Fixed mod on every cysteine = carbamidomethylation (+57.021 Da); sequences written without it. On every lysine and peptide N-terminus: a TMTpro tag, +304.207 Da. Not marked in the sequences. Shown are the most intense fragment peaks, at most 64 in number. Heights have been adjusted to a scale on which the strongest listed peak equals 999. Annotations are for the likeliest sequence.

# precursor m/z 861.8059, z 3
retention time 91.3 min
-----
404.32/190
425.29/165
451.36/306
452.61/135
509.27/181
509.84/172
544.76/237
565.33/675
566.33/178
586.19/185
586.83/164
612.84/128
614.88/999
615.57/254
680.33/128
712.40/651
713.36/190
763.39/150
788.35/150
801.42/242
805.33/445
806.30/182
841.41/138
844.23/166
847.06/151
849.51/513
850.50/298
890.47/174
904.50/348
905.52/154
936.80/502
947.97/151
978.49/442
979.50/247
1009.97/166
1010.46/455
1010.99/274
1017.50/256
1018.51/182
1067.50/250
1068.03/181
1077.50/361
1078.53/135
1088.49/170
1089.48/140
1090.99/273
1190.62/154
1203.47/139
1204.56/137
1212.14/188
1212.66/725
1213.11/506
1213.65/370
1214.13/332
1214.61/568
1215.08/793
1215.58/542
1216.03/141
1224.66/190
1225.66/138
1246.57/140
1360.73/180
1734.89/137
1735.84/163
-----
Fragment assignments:
* 404.32 = b(1)
* 425.29 = y(4)++
* 451.36 = y(1)
* 509.27 = b(7)++
* 544.76 = b(8)++
* 565.33 = y(2)
* 566.33 = y(2) isotope
* 612.84 = y(7)++
* 614.88 = b(10)-H2O++
* 680.33 = b(11)++
* 712.40 = y(3)
* 713.36 = y(3) isotope
* 788.35 = b(5)-NH3
* 805.33 = b(5)
* 806.30 = b(5) isotope
* 849.51 = y(4)
* 850.50 = y(4) isotope
* 890.47 = y(13)++
* 904.50 = b(6)
* 905.52 = b(6) isotope
* 936.80 = b(15)++
* 947.97 = y(14)++
* 978.49 = y(5)
* 979.50 = y(5) isotope
* 1010.46 = b(16)++
* 1017.50 = b(7)
* 1018.51 = b(7) isotope
* 1067.50 = b(17)++
* 1077.50 = y(6)
* 1078.53 = y(6) isotope
* 1088.49 = b(8)
* 1089.48 = b(8) isotope
* 1090.99 = y(17)++
* 1224.66 = y(7)
* 1225.66 = y(7) isotope
* 1246.57 = b(10)
* 1734.89 = b(14)
* 1735.84 = b(14) isotope
Top hit: VNGDDVLATGLFVEHFNK
P(correct): 0.99
Theoretical neutral mass: 2582.3990 Da
Cleavages seen: 14 of 17
Species: Streptomyces formicae

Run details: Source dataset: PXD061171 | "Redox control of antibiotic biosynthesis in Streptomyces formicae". Origin (species): Streptomyces formicae. Conditions of this sample: material: whole-cell biomass; medium: SFM agar; time: 5 days growth. Peptides were generated by digestion with trypsin. Instrument: Orbitrap Eclipse (fragmentation by CID). Low-resolution MS/MS; allow 0.5 m/z on fragment masses.